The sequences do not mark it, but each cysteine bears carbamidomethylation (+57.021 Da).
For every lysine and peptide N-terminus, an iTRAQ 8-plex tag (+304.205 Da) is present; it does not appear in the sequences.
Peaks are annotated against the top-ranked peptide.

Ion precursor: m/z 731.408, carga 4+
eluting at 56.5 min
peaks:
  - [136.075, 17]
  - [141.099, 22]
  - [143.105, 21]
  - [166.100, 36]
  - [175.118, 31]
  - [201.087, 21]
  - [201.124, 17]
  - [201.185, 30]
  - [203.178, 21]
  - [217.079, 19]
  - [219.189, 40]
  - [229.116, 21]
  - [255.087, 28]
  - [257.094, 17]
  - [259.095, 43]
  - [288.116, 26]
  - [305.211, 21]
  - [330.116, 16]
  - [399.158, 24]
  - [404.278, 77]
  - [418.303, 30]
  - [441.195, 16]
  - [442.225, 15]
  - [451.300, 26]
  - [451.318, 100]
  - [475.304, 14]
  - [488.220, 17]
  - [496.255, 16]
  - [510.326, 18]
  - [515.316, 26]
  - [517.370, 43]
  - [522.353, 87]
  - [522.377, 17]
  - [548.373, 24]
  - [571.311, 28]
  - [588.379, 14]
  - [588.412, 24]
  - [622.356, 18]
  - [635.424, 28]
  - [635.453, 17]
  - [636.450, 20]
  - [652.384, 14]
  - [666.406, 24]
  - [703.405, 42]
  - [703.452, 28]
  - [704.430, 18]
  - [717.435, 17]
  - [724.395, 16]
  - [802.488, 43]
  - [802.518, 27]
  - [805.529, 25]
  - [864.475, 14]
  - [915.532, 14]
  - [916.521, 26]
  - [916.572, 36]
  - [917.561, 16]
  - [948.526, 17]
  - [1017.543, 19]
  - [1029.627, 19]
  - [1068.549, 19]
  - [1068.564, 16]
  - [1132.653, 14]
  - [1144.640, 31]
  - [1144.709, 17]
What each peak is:
451.318	y1 +K
522.353	y2 +A
805.529	y5 +GLI
404.278	b1 +V
517.370	b2 +I
588.412	b3 +A
802.488	b5 +DV
1029.627	b7 +NI
1144.640	b8 +D
916.572	y6-H2O
917.561	y6-NH3
1132.653	y8-H2O
288.116	int. ESA
442.225	int. DVNI
305.211	intact tag
Best candidate: VIADVNIDVESAEIDTEGLIAK (high, 90%)
Chemical formula: C114[13C]14H216N30[15N]2O44 | Calculated mass: 2921.6059 Da | Cleavages seen: 9 of 21 | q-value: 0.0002 | Taxon: Arachis hypogaea

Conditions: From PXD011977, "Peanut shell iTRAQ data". The sample was taken from Arachis hypogaea. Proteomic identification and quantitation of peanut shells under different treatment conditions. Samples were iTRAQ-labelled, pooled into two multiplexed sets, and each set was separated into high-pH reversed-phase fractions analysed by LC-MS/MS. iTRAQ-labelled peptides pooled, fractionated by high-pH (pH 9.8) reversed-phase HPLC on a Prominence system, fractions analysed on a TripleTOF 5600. Recorded for this sample: run type: fraction series; material: shell; extract: high-pH reversed-phase peptide fraction; itraq channels: mixed treatment conditions. Digestion: trypsin. Which instrument? TripleTOF 5600.